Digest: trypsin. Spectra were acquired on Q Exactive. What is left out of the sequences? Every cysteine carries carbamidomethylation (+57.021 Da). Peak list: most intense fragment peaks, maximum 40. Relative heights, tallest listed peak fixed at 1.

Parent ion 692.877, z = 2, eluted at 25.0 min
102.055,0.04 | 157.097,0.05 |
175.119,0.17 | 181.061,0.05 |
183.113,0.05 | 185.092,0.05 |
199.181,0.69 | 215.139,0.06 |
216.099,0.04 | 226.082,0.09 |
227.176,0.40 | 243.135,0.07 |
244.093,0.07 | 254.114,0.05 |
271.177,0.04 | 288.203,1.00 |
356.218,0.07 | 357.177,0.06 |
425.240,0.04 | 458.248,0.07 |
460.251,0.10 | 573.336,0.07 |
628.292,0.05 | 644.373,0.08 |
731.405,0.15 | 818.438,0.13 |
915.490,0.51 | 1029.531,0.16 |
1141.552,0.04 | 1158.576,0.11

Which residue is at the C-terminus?
That is arginine (R).

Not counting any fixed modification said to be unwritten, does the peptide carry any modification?
No, none.

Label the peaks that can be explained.
y2 (288.203) | a2 (199.181) | y9 (915.490) | b2 (227.176) | y1 (175.119) | y10 (1029.531) | y7 (731.405) | y8 (818.438) | y11 (1158.576) | y4 (460.251) | internal EN-H2O (226.082) | y6 (644.373) | internal LE (243.135) | b3 (356.218) | y9^2 (458.248) | y5 (573.336) | internal EN (244.093) | internal LE-CO (215.139) | internal LEN (357.177) | internal PS-CO (157.097) | internal PS (185.092) | y2-NH3 (271.177) | y11-NH3 (1141.552) | imm E (102.055) | internal EN-CO (216.099)

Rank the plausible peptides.
LLENPSSALGDIR 99%